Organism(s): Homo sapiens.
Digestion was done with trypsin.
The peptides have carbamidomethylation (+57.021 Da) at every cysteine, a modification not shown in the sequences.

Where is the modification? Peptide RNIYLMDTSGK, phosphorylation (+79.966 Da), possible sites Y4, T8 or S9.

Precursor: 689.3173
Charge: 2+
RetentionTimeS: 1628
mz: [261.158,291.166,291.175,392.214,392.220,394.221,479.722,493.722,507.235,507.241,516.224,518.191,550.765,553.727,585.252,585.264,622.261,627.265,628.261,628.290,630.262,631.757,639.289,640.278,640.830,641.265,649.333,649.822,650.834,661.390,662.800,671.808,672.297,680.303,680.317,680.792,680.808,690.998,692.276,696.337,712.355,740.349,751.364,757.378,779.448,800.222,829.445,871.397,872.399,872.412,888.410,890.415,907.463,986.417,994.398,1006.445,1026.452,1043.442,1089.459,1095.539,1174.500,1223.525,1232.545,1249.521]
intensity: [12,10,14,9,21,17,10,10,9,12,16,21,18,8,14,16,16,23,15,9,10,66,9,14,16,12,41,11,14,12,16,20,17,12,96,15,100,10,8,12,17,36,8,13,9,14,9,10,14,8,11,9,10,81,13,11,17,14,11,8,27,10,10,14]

Site: Y4. Peptide: RNIY[Phospho]LMDTSGK. b4+ at 627.265, b5+ at 740.349 and b7+ at 986.417 will fit Y4 but will not fit T8. Take b4+ at 627.265, b5+ at 740.349 and b7+ at 986.417: this evidence fits Y4 and not S9.

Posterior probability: 99%
Identified fragments:
* 291.166 = y3+
* 392.214 = y4+
* 507.241 = y5+
* 627.265 = b4+
* 680.317 = precursor-H2O++
* 680.808 = precursor-NH3++
* 712.355 = a5+
* 740.349 = b5+
* 751.364 = y7+
* 871.397 = b6+
* 986.417 = b7+
* 994.398 = y8+
* 1174.500 = b9+